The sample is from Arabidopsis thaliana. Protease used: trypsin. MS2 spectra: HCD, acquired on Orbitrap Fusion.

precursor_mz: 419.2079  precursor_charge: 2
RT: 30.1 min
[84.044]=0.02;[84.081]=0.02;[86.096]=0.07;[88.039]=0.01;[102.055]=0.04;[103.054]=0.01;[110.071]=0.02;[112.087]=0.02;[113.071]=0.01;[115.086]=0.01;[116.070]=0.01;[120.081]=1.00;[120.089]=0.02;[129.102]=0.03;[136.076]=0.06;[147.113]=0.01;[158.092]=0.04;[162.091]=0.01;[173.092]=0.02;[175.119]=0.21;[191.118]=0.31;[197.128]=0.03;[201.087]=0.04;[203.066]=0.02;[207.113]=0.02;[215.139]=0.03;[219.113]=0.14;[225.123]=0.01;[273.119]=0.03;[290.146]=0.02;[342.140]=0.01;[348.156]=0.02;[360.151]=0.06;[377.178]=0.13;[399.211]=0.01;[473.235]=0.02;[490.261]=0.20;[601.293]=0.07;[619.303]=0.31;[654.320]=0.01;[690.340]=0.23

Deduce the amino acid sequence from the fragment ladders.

Charge 2+ and m/z 419.2079 put the neutral mass of the precursor at 836.401 Da.

Stepping through the y ions from the C-terminus, beginning from water plus a proton (19.018):
y1 175.119: +156.101 = R
y2 290.146: +115.027 = D
y3 377.178: +87.032 = S
y4 490.261: +113.083 = L/I
y5 619.303: +129.042 = E
y6 690.340: +71.037 = A
Difference between MH+ and the last y ion: 147.07 = F

b ladder, starting at 1.007 for a proton, read from the N-terminus:
b2 219.113: +218.106 = a mass that would fit A + F
b3 348.156: +129.043 = E

It matches FAELSDR, which is 836.403 Da by calculation. Caveat: nothing in these steps tells L from I.

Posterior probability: 99%
Interpreted peaks: y1 (175.119), y2 (290.146), y3 (377.178), y4 (490.261), y5 (619.303), y6 (690.340), b2 (219.113), b3 (348.156), y1-NH3 (158.092), y2-NH3 (273.119), y3-NH3 (360.151), y4-NH3 (473.235), y5-H2O (601.293), a2 (191.118), int AE-CO (173.092), int AE (201.087), int SD (203.066), imm(E-H2O) (84.044), imm(L/I) (86.096), imm(D) (88.039), imm(E) (102.055), imm(R-NH3) (112.087), imm(F) (120.081)